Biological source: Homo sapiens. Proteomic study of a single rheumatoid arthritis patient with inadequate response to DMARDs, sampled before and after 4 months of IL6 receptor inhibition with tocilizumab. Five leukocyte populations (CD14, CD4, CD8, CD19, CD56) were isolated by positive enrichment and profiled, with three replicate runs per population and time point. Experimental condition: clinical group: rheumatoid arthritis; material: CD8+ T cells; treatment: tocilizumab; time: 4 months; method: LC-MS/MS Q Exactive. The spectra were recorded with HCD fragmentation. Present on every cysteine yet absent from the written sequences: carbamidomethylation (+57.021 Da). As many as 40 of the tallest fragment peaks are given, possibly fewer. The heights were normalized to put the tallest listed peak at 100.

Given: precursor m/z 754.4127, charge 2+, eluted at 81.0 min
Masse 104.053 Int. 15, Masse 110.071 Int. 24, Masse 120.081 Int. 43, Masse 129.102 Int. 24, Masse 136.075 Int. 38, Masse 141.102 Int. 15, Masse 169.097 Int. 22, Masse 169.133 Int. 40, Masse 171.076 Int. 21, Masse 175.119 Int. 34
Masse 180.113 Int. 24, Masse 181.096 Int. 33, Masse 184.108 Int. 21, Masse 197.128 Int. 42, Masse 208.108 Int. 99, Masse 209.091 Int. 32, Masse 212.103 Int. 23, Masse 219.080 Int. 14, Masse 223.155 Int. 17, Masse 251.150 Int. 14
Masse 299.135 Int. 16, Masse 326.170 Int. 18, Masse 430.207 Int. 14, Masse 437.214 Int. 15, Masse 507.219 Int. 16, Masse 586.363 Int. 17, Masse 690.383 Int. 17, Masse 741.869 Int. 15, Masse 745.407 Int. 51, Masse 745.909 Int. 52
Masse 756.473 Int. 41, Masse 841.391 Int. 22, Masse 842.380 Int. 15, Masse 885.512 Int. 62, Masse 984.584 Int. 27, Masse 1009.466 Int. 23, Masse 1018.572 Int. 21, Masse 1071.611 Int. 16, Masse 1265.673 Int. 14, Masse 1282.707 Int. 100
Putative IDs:
1. QPPNSVEGLLNALR	99%
Molecular formula: C65H110N20O21 | Calculated monoisotopic mass: 1506.8154 Da | Share of listed intensity explained: 56% | Bonds covered: 8 of 13 | Organism: Homo sapiens | Order not shown by the fragments: P3-N4, G8-L9, L10-L13
Assigned peaks: 175.119 [y1], 184.108 [PN-CO internal], 208.108 [b2-H2O], 209.091 [b2-NH3], 212.103 [PN internal], 299.135 [PNS internal], 437.214 [b4], 507.219 [b5-NH3], 586.363 [y5], 690.383 [y13(2+)], 745.407 [precursor-H2O(2+)], 745.909 [precursor-H2O(2+) iso1], 756.473 [y7], 885.512 [y8], 984.584 [y9], 1071.611 [y10], 1265.673 [y12-NH3], 1282.707 [y12]